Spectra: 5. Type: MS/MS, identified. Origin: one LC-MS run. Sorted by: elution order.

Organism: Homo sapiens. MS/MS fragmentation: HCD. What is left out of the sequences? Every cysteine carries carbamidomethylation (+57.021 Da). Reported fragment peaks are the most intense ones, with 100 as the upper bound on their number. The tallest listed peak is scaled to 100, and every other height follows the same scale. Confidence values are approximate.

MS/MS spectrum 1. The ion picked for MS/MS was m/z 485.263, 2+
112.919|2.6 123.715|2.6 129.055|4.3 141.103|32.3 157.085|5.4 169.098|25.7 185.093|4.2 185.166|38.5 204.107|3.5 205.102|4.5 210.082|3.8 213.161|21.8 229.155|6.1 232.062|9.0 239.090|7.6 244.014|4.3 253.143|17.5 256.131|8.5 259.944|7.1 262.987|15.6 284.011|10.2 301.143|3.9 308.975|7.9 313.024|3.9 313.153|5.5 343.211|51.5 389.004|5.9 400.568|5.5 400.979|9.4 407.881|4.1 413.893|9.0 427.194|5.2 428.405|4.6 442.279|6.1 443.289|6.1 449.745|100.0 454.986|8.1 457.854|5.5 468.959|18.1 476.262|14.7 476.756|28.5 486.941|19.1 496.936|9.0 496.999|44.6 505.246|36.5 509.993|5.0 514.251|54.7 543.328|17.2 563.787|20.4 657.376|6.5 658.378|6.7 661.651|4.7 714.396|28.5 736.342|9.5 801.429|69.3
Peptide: APSGNTVPAR (prob. 99%)
Mods: none; Theoretical neutral mass: 968.5039 Da; Backbone bonds with an ion: 7 of 9; Protein match: AP-1 complex subunit gamma-like 2 (AP1G2, O75843); Order taken from the database: P8-R10
Labelled peaks: 343.211 -> y3, 442.279 -> y4, 543.328 -> y5, 657.376 -> y6, 714.396 -> y7, 801.429 -> y8, 449.745 -> y9^2, 169.098 -> b2, 256.131 -> b3, 313.153 -> b4, 427.194 -> b5, 141.103 -> a2, 476.262 -> prec-18^2, 476.756 -> prec-17^2, 185.093 -> internal PS

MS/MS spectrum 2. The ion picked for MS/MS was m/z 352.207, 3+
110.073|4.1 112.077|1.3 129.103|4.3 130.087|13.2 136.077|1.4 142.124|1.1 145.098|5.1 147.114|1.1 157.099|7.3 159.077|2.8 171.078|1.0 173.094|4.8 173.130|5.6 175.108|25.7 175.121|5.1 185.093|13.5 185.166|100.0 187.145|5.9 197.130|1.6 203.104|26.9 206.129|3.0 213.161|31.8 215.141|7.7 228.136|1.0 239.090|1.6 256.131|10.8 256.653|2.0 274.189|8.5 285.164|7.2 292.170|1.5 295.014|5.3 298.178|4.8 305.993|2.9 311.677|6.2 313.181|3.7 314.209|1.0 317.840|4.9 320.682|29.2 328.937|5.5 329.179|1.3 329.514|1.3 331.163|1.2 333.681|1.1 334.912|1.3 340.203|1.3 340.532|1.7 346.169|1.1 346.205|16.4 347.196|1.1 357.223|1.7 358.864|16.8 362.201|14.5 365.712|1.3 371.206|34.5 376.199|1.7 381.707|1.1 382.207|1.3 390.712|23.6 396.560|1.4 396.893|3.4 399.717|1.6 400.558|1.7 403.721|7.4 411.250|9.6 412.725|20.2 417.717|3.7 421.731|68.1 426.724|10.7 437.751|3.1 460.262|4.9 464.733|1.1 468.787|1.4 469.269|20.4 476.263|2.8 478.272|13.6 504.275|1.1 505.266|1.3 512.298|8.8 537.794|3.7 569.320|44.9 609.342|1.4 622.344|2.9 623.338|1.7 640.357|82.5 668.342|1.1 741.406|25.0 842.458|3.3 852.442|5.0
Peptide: VLTTAGTHVR (prob. 99%)
Mods: none; Theoretical neutral mass: 1053.5931 Da; Backbone bonds with an ion: 9 of 9; Protein match: AP-1 complex subunit gamma-like 2 (AP1G2, O75843); Order taken from the database: none
Labelled peaks: 175.121 -> y1, 274.189 -> y2, 411.250 -> y3, 206.129 -> y3^2, 512.298 -> y4, 256.653 -> y4^2, 569.320 -> y5, 285.164 -> y5^2, 640.357 -> y6, 320.682 -> y6^2, 741.406 -> y7, 371.206 -> y7^2, 842.458 -> y8, 421.731 -> y8^2, 478.272 -> y9^2, 213.161 -> b2, 314.209 -> b3, 622.344 -> y6-18, 311.677 -> y6-18^2, 362.201 -> y7-18^2, 412.725 -> y8-18^2, 469.269 -> y9-18^2, 382.207 -> b8-18^2, 185.166 -> a2, 346.205 -> prec-18^3, 145.098 -> internal TA-28, 159.077 -> internal GT, 173.094 -> internal TA, 175.108 -> internal TT-28, 185.093 -> internal TT-18, 187.145 -> internal LT-28, 197.130 -> internal LT-18, 203.104 -> internal TT, 215.141 -> internal LT, 331.163 -> internal TTAG, 110.073 -> imm. H

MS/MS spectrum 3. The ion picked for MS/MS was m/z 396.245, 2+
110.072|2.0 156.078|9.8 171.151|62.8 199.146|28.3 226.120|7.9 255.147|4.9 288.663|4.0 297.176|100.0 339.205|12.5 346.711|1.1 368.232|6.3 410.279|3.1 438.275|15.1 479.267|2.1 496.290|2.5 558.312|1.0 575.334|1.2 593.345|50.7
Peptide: VVPQLVH (prob. 99%)
Mods: none; Theoretical neutral mass: 790.4701 Da; Backbone bonds with an ion: 6 of 6; Protein match: AP-1 complex subunit gamma-like 2 (AP1G2, O75843); Order taken from the database: none
Labelled peaks: 156.078 -> y1, 255.147 -> y2, 368.232 -> y3, 496.290 -> y4, 593.345 -> y5, 297.176 -> y5^2, 346.711 -> y6^2, 199.146 -> b2, 479.267 -> y4-17, 288.663 -> y5-17^2, 171.151 -> a2, 226.120 -> internal PQ, 339.205 -> internal PQL, 438.275 -> internal VPQL, 110.072 -> imm. H

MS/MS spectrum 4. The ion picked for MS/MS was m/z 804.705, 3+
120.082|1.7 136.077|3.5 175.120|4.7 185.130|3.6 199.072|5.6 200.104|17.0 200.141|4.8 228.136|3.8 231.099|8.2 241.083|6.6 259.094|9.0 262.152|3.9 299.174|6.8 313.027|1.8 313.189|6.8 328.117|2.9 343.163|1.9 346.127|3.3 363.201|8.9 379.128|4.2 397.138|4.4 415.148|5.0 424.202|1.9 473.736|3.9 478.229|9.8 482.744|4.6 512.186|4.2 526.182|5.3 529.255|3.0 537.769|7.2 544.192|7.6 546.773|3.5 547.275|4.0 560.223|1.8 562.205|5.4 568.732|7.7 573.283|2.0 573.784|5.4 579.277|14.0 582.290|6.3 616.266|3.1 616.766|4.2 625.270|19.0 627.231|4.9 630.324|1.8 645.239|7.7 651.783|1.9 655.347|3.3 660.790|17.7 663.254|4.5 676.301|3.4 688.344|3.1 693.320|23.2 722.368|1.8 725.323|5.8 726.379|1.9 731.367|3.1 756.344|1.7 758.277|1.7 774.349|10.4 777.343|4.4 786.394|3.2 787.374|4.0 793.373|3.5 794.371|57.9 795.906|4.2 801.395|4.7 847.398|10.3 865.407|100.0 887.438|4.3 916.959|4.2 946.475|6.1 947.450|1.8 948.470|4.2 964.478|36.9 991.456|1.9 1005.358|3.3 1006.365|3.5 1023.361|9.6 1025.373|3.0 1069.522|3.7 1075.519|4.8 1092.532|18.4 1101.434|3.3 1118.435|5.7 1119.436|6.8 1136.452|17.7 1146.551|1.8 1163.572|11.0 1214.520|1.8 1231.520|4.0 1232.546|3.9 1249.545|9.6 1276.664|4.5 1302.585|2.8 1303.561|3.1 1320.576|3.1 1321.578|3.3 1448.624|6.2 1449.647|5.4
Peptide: EESSETMNDLLAQVATNTDTSR (prob. 99%)
Mods: none; Theoretical neutral mass: 2411.0758 Da; Backbone bonds with an ion: 17 of 21; Protein match: AP-1 complex subunit gamma-like 2 (AP1G2, O75843); Order taken from the database: S4-E5, M7-D9
Labelled peaks: 175.120 -> y1, 262.152 -> y2, 363.201 -> y3, 478.229 -> y4, 579.277 -> y5, 693.320 -> y6, 794.371 -> y7, 865.407 -> y8, 964.478 -> y9, 482.744 -> y9^2, 1092.532 -> y10, 546.773 -> y10^2, 1163.572 -> y11, 582.290 -> y11^2, 1276.664 -> y12, 259.094 -> b2, 346.127 -> b3, 562.205 -> b5, 663.254 -> b6, 1023.361 -> b9, 1136.452 -> b10, 1249.545 -> b11, 1320.576 -> b12, 1448.624 -> b13, 676.301 -> y6-17, 777.343 -> y7-17, 847.398 -> y8-18, 424.202 -> y8-18^2, 946.475 -> y9-18, 947.450 -> y9-17, 473.736 -> y9-18^2, 1075.519 -> y10-17, 537.769 -> y10-18^2, 1146.551 -> y11-17, 573.283 -> y11-18^2, 573.784 -> y11-17^2, 630.324 -> y12-17^2, 801.395 -> y15-17^2, 916.959 -> y17-18^2, 241.083 -> b2-18, 328.117 -> b3-18, 415.148 -> b4-18, 544.192 -> b5-18, 645.239 -> b6-18, 1005.358 -> b9-18, 1118.435 -> b10-18, 1119.436 -> b10-17, 1231.520 -> b11-18, 1303.561 -> b12-17, 231.099 -> a2, 185.130 -> internal LA, 200.104 -> internal AQ, 200.141 -> internal QV-28, 228.136 -> internal QV, 299.174 -> internal AQV, 313.189 -> internal LAQ, 343.163 -> internal NDL, 547.275 -> y10^2 isotope, 1006.365 -> b9-18 isotope, 1321.578 -> b12 isotope

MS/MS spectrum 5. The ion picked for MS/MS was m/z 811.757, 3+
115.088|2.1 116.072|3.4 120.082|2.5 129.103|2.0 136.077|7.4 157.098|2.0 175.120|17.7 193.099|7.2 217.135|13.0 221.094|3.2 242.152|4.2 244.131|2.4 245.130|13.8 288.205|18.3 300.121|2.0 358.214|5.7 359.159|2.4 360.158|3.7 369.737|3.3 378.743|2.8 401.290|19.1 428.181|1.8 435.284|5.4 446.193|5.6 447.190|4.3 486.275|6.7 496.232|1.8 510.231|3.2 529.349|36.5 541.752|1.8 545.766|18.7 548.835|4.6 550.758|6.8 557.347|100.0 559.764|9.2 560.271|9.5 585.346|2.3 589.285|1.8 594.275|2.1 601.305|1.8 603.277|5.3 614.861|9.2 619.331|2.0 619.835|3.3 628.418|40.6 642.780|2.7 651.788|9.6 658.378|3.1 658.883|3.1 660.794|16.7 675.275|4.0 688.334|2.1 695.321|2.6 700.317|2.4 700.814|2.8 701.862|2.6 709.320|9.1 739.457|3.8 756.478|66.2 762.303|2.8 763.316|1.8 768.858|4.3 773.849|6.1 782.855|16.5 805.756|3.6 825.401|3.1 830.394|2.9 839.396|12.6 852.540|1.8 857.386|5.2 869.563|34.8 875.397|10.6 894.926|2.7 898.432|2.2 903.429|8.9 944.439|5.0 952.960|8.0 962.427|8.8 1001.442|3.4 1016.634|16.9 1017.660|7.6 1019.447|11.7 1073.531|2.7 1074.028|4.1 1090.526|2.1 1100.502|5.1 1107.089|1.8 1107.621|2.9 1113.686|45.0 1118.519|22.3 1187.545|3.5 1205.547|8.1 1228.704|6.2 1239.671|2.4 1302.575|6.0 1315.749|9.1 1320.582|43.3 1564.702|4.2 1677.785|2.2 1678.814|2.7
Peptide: GYSTEHSISGVSDPFLQVQILR (prob. 99%)
Mods: none; Theoretical neutral mass: 2432.2336 Da; Backbone bonds with an ion: 16 of 21; Protein match: AP-1 complex subunit gamma-like 2 (AP1G2, O75843); Order taken from the database: G1-Y2, S3-H6, S7-I8
Labelled peaks: 175.120 -> y1, 288.205 -> y2, 401.290 -> y3, 529.349 -> y4, 628.418 -> y5, 756.478 -> y6, 378.743 -> y6^2, 869.563 -> y7, 435.284 -> y7^2, 1016.634 -> y8, 1113.686 -> y9, 557.347 -> y9^2, 1228.704 -> y10, 614.861 -> y10^2, 1315.749 -> y11, 658.378 -> y11^2, 1107.089 -> y20^2, 221.094 -> b2, 675.275 -> b6, 875.397 -> b8, 962.427 -> b9, 1019.447 -> b10, 510.231 -> b10^2, 1118.519 -> b11, 559.764 -> b11^2, 1205.547 -> b12, 603.277 -> b12^2, 1320.582 -> b13, 660.794 -> b13^2, 709.320 -> b14^2, 1564.702 -> b15, 782.855 -> b15^2, 1677.785 -> b16, 839.396 -> b16^2, 903.429 -> b17^2, 952.960 -> b18^2, 1073.531 -> b20^2, 739.457 -> y6-17, 852.540 -> y7-17, 548.835 -> y9-17^2, 857.386 -> b8-18, 1001.442 -> b10-18, 1100.502 -> b11-18, 550.758 -> b11-18^2, 1187.545 -> b12-18, 594.275 -> b12-18^2, 1302.575 -> b13-18, 651.788 -> b13-18^2, 700.317 -> b14-18^2, 773.849 -> b15-18^2, 830.394 -> b16-18^2, 193.099 -> a2, 1090.526 -> a11, 805.756 -> prec-18^3, 129.103 -> internal GV-28, 157.098 -> internal GV, 217.135 -> internal PF-28, 242.152 -> internal LQ, 244.131 -> internal SGV, 245.130 -> internal PF, 300.121 -> internal SDP, 358.214 -> internal PFL, 359.159 -> internal GVSD, 360.158 -> internal DPF, 447.190 -> internal SDPF, 486.275 -> internal PFLQ, 585.346 -> internal PFLQV, 120.082 -> imm. F, 136.077 -> imm. Y, 658.883 -> y11^2 isotope, 700.814 -> b14-18^2 isotope, 1074.028 -> b20^2 isotope